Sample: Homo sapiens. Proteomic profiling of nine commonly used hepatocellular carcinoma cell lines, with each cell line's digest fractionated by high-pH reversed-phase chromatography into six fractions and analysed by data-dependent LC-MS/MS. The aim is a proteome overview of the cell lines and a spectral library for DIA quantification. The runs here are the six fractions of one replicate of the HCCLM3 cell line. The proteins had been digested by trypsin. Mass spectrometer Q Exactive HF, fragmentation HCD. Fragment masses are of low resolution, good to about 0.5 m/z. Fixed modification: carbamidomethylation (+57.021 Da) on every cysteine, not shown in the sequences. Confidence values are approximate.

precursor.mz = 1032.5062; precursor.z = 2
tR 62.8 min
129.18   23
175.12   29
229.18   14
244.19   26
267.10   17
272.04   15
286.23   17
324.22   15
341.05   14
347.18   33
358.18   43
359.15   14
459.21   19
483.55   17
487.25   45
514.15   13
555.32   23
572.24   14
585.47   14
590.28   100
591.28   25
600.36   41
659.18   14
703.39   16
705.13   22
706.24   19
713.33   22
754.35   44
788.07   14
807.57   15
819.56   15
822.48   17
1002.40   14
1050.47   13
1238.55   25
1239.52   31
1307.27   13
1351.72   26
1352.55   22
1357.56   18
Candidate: YGHELLISTLMTN(+0.98)GADTAR
How sure: very high
Runners-up: nothing close
Mods: deamidation on N13
Precursor mass error: -0.7 ppm
Intensity explained: 52%
Cleavages seen: 9 of 18
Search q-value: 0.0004
Species: Homo sapiens
Neutral mass: 2062.998 Da
Stretches of unproven order: Y1-H3, S8-T9, L10-N13, G14-D16, T17-A18
Identified fragments: 175.12 y1; 347.18 y3; 590.28 y6; 1050.47 y10; 1238.55 y12; 1351.72 y13; 358.18 b3; 487.25 b4; 600.36 b5; 713.33 b6; 229.18 y2-NH3; 459.21 a4; 572.24 a5 or y6-H2O; 359.15 b3 M+1; 591.28 y6 M+1; 1352.55 y13 M+1